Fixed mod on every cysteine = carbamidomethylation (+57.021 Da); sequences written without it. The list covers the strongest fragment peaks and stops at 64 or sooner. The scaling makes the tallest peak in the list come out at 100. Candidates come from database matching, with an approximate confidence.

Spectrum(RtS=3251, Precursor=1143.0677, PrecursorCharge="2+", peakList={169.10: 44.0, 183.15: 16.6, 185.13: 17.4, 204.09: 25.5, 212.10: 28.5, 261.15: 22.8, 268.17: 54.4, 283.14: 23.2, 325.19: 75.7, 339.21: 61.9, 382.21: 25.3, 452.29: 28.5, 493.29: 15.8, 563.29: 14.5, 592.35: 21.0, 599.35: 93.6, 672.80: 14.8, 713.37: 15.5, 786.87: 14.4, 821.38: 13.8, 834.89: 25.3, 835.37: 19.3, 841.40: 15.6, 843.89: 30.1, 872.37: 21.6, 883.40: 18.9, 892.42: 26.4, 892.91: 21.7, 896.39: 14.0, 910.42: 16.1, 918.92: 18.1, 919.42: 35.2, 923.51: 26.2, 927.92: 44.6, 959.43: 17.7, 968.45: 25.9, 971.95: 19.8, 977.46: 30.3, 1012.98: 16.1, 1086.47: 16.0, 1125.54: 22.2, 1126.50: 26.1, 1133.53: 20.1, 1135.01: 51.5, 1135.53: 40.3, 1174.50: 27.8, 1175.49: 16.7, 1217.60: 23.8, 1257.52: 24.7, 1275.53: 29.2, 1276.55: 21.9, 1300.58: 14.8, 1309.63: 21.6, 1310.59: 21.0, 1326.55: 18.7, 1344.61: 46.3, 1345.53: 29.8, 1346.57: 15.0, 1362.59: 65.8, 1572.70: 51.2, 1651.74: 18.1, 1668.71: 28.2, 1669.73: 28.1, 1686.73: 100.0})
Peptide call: EKEAAGGNDSSGATSPINPAVALE
Est. probability: 0.90
PTMs: none
Chemical formula: C94H153N27O39
Matched intensity: 63%
Peak assignments:
169.10  internal-PA
212.10  internal-NP
261.15  y(2)+
325.19  internal-PIN
339.21  internal-PAVA
382.21  internal-NPAV
452.29  internal-PAVAL
592.35  internal-PINPAV
599.35  y(6)+
672.80  b(15)-H2O++
713.37  y(7)+
786.87  b(17)++
834.89  b(18)-H2O++
835.37  b(18)-NH3++
843.89  b(18)++
872.37  b(9)+
883.40  b(19)-H2O++
892.42  b(19)++
918.92  b(20)-H2O++
919.42  b(20)-NH3++
923.51  y(9)+
927.92  b(20)++
959.43  b(10)+
968.45  b(21)-H2O++
977.46  b(21)++
1012.98  b(22)++
1174.50  b(13)+
1257.52  b(14)-H2O+
1275.53  b(14)+
1345.53  b(15)-NH3+
1362.59  b(15)+
1572.70  b(17)+
1669.73  b(18)-NH3+
1686.73  b(18)+

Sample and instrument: The sample analysed here came from Homo sapiens. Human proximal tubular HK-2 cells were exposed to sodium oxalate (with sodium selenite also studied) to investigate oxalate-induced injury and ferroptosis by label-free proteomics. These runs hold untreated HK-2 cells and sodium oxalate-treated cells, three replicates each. Experimental condition: strain: HK-2; material: cells; treatment: sodium oxalate. Peptides were produced with trypsin as the protease. The spectra come from Q Exactive, and fragmentation was by HCD.